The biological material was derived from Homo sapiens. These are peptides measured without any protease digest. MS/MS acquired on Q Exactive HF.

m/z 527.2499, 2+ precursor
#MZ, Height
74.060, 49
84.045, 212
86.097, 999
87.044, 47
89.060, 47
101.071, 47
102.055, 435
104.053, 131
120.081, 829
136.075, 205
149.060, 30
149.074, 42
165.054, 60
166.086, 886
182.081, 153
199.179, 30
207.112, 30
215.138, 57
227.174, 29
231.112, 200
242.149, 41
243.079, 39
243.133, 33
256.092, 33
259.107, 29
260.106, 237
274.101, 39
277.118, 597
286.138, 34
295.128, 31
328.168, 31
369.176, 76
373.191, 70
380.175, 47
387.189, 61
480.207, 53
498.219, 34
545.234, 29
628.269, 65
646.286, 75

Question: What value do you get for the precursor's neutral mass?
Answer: In daltons, 1052.485, from (m/z − 1.00728) × 2.

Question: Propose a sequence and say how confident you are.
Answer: MQIGDTIEF, 99%

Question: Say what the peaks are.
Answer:
  166.086 y1
  295.128 y2
  260.106 b2
  373.191 b3
  545.234 b5
  646.286 b6
  277.118 y2-H2O
  243.079 b2-NH3
  628.269 b6-H2O
  215.138 TI internal
  242.149 QI internal
  243.133 IE internal
  256.092 GDT-H2O internal
  274.101 GDT internal
  286.138 IGD internal
  387.189 IGDT internal
  74.060 imm T
  84.045 imm E-H2O
  86.097 imm L/I
  101.071 imm Q
  102.055 imm E
  104.053 imm M
  120.081 imm F